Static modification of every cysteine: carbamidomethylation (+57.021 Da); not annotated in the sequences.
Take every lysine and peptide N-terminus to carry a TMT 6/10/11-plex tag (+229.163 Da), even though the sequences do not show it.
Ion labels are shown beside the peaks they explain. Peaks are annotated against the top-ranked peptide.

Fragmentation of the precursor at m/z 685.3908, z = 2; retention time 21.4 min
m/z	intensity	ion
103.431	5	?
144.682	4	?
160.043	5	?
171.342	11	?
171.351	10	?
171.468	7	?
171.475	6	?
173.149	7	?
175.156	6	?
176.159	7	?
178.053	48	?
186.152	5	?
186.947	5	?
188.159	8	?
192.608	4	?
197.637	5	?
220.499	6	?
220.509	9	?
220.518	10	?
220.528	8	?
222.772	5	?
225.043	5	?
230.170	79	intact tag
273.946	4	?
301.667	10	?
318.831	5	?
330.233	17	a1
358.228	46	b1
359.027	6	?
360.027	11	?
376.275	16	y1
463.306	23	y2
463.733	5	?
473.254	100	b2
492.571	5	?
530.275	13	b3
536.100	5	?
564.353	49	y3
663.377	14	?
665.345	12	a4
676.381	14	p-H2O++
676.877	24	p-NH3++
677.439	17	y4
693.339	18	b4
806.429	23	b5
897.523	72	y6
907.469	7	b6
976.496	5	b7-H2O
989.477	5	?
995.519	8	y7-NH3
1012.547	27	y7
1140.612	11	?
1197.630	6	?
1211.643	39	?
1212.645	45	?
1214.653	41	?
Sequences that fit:
1) QDGYITSK, confident
Modifications: only the fixed ones
Molecular formula: C55[13C]8H102N12[15N]2O19
Intensity explained: 59%
Protein: RrF2 family transcriptional regulator (DQK91_01770, A0A6P1ZN03)
Position in protein: 51-58
Species: Oceanidesulfovibrio marinus
Neutral mass: 1368.767 Da
Residues whose order the peaks leave open: none

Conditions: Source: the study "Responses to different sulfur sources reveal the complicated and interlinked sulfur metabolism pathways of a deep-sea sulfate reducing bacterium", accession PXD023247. Sample from Oceanidesulfovibrio marinus. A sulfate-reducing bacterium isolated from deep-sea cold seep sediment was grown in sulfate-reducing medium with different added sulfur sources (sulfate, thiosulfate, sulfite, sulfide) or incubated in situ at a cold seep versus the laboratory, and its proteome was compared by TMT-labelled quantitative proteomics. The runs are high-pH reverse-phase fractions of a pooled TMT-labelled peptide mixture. Conditions of this sample: run type: fraction series; strain: CS1; material: cells. Peptides were generated by digestion with trypsin. Acquired on Q Exactive Plus with HCD.